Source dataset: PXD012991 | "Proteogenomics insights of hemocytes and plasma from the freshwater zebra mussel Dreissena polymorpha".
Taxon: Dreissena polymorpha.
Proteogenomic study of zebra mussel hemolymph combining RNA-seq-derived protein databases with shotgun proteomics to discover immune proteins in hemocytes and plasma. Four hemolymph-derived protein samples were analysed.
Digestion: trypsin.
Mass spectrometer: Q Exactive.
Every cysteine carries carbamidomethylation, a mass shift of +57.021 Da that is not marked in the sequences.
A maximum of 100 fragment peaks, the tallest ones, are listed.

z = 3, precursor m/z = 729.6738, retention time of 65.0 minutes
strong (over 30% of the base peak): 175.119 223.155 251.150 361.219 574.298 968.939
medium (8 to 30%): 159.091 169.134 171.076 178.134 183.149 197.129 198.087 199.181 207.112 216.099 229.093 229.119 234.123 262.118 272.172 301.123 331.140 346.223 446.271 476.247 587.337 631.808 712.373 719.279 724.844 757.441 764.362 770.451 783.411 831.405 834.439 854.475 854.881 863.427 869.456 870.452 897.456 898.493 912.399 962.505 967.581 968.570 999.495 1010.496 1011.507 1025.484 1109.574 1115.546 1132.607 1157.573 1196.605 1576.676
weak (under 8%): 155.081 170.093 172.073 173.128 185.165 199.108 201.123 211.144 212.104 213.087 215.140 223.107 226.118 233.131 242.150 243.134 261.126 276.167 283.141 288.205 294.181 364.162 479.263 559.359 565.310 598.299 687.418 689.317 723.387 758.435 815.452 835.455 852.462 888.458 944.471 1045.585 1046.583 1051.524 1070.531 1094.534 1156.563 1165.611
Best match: HILDMEADDWITRDDVSR
How sure: 0.99
Modifications: none
Molecular formula: C92H143N27O33S
Theoretical neutral mass: 2186.0062 Da
Mass error: -3.0 ppm
Matched intensity: 44%
Cleavages seen: 11 of 17
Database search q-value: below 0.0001
Explained peaks: 175.119 = y1, 361.219 = y3, 476.247 = y4, 574.298 = y9++, 631.808 = y10++, 689.317 = y11++, 724.844 = y12++, 854.881 = y14++, 912.399 = y15++, 968.939 = y16++, 1025.484 = y17++, 251.150 = b2, 479.263 = b4, 831.405 = y7-NH3, 944.471 = y8-NH3, 346.223 = b3-H2O, 223.155 = a2, 197.129 = internal IT-H2O, 201.123 = internal LD-CO, 215.140 = internal IT, 229.119 = internal LD, 159.091 = imm. W